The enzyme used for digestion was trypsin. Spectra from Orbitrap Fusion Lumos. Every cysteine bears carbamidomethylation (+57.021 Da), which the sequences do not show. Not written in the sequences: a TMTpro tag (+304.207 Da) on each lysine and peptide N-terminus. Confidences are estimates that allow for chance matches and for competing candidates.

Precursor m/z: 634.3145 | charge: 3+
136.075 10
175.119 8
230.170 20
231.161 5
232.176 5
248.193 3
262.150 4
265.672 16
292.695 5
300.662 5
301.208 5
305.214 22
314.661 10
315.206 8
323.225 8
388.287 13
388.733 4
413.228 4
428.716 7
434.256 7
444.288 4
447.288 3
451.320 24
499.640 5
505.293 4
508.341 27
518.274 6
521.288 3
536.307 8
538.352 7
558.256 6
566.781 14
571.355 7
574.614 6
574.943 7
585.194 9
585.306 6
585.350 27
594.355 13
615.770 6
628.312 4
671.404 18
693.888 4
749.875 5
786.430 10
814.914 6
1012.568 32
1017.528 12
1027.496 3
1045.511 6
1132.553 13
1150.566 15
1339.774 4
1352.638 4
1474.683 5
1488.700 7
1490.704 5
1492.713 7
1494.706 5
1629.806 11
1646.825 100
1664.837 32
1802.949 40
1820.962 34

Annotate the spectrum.
136.075,imm Y
231.161,b1^2+
265.672,b2-98^2+
305.214,whole tag
314.661,b2^2+
315.206,b3-98^2+
428.716,b4^2+
451.320,y1
508.341,y2
558.256,b7^2+
566.781,b8-98^2+
615.770,b8^2+
628.312,b2
671.404,y3
786.430,y4
1017.528,b7-98
1027.496,y7-18
1045.511,y7
1132.553,b8-98
1352.638,b10-98

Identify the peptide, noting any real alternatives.
RS[Phospho]VEGSDDYGK
Conf.: confident

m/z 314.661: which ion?
Ion b2^2+ is the peak at m/z 314.661: the first 2 residues (RS), charge 2+.

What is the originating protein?
Cyclin-dependent kinase 12 (Cdk12, Q14AX6), residues 152 to 162.

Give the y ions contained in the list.
y1, y2, y3, y4 and y7.